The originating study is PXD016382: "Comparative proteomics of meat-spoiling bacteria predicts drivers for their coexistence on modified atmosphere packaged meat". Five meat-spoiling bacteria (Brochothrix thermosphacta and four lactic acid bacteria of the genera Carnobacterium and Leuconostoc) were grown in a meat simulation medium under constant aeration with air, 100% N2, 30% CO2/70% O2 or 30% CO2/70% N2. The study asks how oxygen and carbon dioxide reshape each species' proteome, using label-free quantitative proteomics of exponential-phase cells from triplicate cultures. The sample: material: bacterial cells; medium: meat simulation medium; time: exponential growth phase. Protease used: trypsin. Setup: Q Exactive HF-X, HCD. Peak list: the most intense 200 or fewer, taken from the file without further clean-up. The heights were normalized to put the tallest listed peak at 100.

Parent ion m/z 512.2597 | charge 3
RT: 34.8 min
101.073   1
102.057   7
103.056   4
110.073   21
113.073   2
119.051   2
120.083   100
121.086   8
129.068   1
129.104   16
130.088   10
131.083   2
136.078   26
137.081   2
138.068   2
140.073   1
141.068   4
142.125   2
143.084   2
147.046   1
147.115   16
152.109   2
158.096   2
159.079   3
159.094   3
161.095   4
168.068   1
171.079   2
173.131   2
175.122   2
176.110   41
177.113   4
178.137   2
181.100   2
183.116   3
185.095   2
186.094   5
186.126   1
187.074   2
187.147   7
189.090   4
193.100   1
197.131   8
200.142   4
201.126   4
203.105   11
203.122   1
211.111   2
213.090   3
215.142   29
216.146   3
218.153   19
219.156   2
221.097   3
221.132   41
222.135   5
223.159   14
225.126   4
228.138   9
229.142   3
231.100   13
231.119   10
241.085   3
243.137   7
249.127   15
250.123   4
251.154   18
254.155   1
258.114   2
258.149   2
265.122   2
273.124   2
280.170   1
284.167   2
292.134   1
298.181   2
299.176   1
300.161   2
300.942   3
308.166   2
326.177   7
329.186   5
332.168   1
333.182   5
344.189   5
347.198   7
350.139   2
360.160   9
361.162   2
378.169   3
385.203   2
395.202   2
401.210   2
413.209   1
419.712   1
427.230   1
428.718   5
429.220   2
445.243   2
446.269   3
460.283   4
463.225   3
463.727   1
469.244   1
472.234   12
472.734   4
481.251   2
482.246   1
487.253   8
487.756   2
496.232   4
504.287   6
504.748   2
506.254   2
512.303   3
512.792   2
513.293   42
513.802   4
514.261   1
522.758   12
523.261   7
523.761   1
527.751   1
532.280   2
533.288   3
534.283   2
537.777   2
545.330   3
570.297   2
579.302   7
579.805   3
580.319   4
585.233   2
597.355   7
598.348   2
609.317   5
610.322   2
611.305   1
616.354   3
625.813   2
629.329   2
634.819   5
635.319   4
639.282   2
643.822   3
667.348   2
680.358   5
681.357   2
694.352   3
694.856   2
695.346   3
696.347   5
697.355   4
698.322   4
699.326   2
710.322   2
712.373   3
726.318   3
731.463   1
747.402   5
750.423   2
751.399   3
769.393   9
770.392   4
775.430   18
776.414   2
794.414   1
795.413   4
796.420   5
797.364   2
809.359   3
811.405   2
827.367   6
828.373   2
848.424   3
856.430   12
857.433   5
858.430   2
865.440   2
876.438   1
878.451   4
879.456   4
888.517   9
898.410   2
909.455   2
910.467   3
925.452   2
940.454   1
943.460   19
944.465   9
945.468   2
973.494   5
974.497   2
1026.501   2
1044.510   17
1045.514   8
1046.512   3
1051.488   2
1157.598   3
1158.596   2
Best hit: FTELTSSGDHIEAK
How sure: 0.99
PTMs: none
Molecular formula: C66H103N17O25
Explained intensity: 59%
Bond coverage: 13 of 13
Protein match: Septation ring formation regulator EzrA (ezrA, A0AAW8RAJ8)
Neutral mass: 1533.757 Da
Order not fixed by the main ion series: none
Peak annotations: 102.057 E immonium, 110.073 H immonium, 120.083 F immonium, 121.086 F immonium+i, 129.104 y1-H2O, 130.088 y1-NH3, 147.115 y1, 161.095 int. TS-CO, 171.079 int. TS-H2O, 187.147 int. LT-CO, 189.090 int. TS, 197.131 int. LT-H2O, 200.142 y2-H2O, 201.126 y2-NH3, 203.105 int. TE-CO, 213.090 int. TE-H2O, 215.142 int. LT, 216.146 int. LT+i, 218.153 y2, 219.156 y2+i, 221.132 a2, 222.135 a2+i, 223.159 int. HI-CO, 225.126 int. EL-H2O, 231.100 int. TE, 231.119 b2-H2O, 243.137 int. EL, 249.127 b2, 251.154 int. HI, 299.176 y5²⁺, 326.177 int. TEL-H2O, 329.186 y3-H2O, 344.189 int. TEL, 347.198 y3, 360.160 b3-H2O, 361.162 b3-H2O+i, 378.169 b3, 385.203 y7²⁺, 419.712 y8-H2O²⁺, 428.718 y8²⁺, 429.220 y8²⁺+i, 460.283 y4, 463.225 y9-H2O²⁺, 463.727 y9-H2O²⁺+i, 472.234 y9²⁺, 472.734 y9²⁺+i, 506.254 parent-H2O³⁺, 522.758 y10²⁺, 523.261 y10²⁺+i, 523.761 y10²⁺+2i, 570.297 y11-H2O²⁺, 579.302 y11²⁺, 579.805 y11²⁺+i, 580.319 y5-NH3, 634.819 y12-H2O²⁺, 635.319 y12-H2O²⁺+i, 643.822 y12²⁺, 694.352 y13²⁺, 694.856 y13²⁺+i, 695.346 y6-NH3, 712.373 y6, 769.393 y7, 770.392 y7+i, 856.430 y8, 857.433 y8+i, 858.430 y8+2i, 925.452 y9-H2O, 943.460 y9, 944.465 y9+i, 945.468 y9+2i, 1026.501 y10-H2O, 1044.510 y10, 1045.514 y10+i, 1046.512 y10+2i, 1157.598 y11, 1158.596 y11+i
Probable co-eluting peptide: GTNAALMM(ox)AK [z=2] - 159.079 b2, 273.124 b3, 496.232 y4, 609.317 y5, 680.358 y6, 751.399 y7, 865.440 y8